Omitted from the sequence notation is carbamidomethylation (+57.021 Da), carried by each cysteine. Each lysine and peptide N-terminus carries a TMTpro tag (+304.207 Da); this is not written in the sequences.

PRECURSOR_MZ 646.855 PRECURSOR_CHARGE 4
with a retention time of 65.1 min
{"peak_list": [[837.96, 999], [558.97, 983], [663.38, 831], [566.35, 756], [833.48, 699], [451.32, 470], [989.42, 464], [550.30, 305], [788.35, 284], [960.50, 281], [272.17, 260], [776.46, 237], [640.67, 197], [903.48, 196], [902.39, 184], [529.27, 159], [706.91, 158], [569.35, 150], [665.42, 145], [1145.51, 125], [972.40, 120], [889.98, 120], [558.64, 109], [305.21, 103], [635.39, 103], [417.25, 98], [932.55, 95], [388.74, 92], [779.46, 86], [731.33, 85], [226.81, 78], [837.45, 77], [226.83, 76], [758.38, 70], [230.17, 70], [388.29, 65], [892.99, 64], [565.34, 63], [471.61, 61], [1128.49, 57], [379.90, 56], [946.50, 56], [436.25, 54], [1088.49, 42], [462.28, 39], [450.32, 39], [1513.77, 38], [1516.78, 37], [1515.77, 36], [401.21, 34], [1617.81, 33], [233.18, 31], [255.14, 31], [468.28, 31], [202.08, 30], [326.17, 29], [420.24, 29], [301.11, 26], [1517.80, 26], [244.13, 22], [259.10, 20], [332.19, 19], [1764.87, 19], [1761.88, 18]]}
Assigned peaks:
- 837.96: b9++
- 558.97: b9+++
- 566.35: y2
- 451.32: y1
- 960.50: b11++
- 640.67: b11+++
- 903.48: b10++
- 706.91: b7++
- 569.35: b4++
- 665.42: y3
- 305.21: cleaved tag
- 779.46: y4
- 471.61: b7+++
- 379.90: b4+++
Proposed sequence: KREDGAFFDMNVDK, high
Modified residues: only the fixed ones; Formula: C96[13C]21H185N23[15N]6O33S; Explained intensity: 45%; Bonds covered: 7 of 13; Protein: Uncharacterized protein (Bd2109, Q6MLA6); Organism: Bdellovibrio bacteriovorus

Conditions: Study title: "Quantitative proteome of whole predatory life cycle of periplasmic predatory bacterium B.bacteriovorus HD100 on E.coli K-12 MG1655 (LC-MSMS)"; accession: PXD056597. The sample is from Bdellovibrio bacteriovorus HD100. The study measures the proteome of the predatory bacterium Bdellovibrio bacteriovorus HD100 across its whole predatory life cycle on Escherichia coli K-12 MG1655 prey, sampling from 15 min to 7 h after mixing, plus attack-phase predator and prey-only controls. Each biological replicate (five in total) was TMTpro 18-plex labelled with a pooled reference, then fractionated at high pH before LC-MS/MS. The enzyme used for digestion was trypsin. Instrument = Orbitrap Fusion Lumos.